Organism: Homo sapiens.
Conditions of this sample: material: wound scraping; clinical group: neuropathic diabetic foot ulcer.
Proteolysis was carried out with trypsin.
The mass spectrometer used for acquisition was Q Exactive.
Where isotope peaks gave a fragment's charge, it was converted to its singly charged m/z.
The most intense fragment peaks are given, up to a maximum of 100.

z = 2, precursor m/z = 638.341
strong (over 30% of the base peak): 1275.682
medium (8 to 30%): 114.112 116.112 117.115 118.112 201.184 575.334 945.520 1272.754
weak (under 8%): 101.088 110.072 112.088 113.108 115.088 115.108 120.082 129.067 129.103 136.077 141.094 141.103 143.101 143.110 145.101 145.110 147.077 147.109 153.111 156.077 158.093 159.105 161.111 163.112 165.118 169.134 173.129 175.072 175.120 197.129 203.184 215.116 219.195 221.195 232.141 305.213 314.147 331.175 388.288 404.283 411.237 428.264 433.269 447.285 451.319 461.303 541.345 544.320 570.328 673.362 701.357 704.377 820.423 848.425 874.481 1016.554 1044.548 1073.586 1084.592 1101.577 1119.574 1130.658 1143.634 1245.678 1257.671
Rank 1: SSRAGLQ[Deamidated]FPVGR (very strong, 99%)
Modifications: deamidation on Q7
Elemental formula: C55H90N18O17
Explained intensity: 48%
Assignments:
mz,ion
112.088,R-17 immonium
120.082,F immonium
147.077,a2
158.093,y1-17
175.072,b2
175.120,y1
215.116,y2-17
232.141,y2
314.147,b3-17
331.175,b3
411.237,y4-17
428.264,y4
575.334,y5
673.362,a7
701.357,b7
704.377,y6
848.425,b8
874.481,y8
945.520,y9
1016.554,a10
1044.548,b10
1073.586,a11
1084.592,y10-17
1101.577,b11
1275.682,prec